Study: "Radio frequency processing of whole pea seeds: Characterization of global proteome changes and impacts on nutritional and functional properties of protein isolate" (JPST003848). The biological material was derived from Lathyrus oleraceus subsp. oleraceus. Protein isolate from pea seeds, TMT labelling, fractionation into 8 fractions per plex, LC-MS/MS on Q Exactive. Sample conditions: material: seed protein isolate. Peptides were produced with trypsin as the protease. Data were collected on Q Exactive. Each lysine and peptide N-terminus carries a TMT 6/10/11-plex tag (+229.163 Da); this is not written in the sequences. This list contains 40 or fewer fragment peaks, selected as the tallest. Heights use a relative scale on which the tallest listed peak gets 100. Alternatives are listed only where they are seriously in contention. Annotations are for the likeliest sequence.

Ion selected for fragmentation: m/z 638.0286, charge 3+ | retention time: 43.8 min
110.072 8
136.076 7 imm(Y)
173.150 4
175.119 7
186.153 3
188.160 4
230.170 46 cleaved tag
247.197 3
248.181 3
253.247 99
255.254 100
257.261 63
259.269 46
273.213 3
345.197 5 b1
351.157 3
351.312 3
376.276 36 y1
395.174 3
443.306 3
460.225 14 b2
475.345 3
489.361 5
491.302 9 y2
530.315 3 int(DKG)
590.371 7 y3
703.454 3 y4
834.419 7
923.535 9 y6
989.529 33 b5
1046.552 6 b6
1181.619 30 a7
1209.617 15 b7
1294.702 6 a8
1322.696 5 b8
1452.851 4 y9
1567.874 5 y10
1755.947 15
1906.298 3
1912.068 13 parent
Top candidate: DDKGDGYLVDK, high, 99%
Mods: only the fixed ones
Molecular formula: C76[13C]12H141N16[15N]3O27
Precursor mass error: +4.3 ppm
Share of listed intensity explained: 40%
Cleavages seen: 8 of 10
From protein: 6-phosphogluconate dehydrogenase, decarboxylating (KIW84_035858, A0A9D4Y793)
Organism: Pisum sativum
Neutral mass: 1911.064 Da
Order not shown by the fragments: K3-D5